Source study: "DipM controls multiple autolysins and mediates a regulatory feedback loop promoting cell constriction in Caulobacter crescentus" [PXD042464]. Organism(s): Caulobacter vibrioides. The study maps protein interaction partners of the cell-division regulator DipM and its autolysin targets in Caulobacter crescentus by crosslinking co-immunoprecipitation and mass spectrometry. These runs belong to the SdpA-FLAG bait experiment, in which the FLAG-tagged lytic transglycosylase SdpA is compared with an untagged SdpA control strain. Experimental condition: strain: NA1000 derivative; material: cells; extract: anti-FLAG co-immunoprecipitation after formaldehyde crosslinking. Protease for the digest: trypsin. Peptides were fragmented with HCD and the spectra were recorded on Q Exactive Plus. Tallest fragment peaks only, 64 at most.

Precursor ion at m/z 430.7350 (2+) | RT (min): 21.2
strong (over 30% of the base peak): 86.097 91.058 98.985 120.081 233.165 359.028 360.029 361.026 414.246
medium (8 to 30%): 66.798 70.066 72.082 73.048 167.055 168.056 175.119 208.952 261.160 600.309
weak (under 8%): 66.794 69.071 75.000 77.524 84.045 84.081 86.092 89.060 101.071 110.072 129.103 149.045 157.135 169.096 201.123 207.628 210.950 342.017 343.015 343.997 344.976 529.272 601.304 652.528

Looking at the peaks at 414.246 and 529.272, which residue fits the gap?
The spacing comes out at 115.026. That corresponds to aspartate (D), residue mass 115.027.

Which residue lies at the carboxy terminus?
R, that is, arginine.

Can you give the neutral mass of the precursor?
Neutral mass: 859.455 Da; formula: (m/z − 1.00728) × 2.

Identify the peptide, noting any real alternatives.
- FIADPAAR | very likely

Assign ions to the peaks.
70.066 imm P
86.097 imm L/I
120.081 imm F
169.096 int. PA
175.119 y1
207.628 y4++
233.165 a2
261.160 b2
414.246 y4
529.272 y5
600.309 y6

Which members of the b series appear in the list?
b2.